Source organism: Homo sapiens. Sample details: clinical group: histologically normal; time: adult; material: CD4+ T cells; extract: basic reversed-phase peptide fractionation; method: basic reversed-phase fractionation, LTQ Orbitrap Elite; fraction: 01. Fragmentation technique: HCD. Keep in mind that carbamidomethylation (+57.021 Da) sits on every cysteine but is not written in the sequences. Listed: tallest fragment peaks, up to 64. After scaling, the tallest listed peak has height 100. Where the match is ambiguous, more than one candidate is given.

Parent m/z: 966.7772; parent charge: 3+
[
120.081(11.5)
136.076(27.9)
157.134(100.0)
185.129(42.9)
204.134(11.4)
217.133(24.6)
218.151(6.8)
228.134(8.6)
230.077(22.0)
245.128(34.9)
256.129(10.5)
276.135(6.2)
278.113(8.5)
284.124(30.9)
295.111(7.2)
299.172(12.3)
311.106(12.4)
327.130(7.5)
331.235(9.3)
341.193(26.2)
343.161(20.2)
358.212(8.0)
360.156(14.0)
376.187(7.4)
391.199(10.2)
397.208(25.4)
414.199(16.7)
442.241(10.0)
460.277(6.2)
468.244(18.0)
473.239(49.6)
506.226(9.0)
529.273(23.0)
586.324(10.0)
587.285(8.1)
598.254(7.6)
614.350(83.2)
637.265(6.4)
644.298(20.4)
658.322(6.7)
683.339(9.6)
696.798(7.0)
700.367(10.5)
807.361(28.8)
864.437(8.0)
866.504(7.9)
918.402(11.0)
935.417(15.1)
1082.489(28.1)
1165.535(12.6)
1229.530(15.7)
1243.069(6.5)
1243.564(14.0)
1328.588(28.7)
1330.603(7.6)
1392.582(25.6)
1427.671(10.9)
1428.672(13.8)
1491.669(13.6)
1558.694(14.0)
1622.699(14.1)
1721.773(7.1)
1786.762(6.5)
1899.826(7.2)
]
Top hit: AINDPFIDLNYMVYM(ox)FQYDSTHGK [0.99]
Modified residues: oxidation on M15; Precursor error: +2.0 ppm; Share of listed intensity explained: 75%; Source protein: Glyceraldehyde-3-phosphate dehydrogenase (GAPDH, P04406); Precursor neutral mass: 2897.310 Da; Stretches of unproven order: A1-I2, P5-F6, I7-L9, N10-Y11, G23-K24
Matched peaks: a2 157.134, int DPFI 473.239, b2 185.129, int PF 245.128, y7 807.361, y11-CH4SO 1328.588, y9 1082.489, immonium Y 136.076, y3 341.193, y11 1392.582, int PF-CO 217.133, y5 529.273, int ND 230.077, y6 644.298, int IND 343.161, b4 414.199, y10 1229.530, y8 935.417, y13 1622.699, y20++ iso1 1243.564, int DPF 360.156, y13-CH4SO 1558.694, y12 1491.669, y10-CH4SO 1165.535, int YM(ox) 311.106, b3 299.172, immonium F 120.081, y2 204.134, y8-NH3 918.402, int PFIDLN 700.367, int LNY 391.199, y4 442.241, int PFIDL 586.324, int DLNY 506.226, int IN 228.134, int NY 278.113, int PFI 358.212, int NDP 327.130, int FID 376.187, int YM 295.111, y15 1899.826, y14-CH4SO 1721.773, y11++ 696.798, b6 658.322, y20++ 1243.069, int FQ 276.135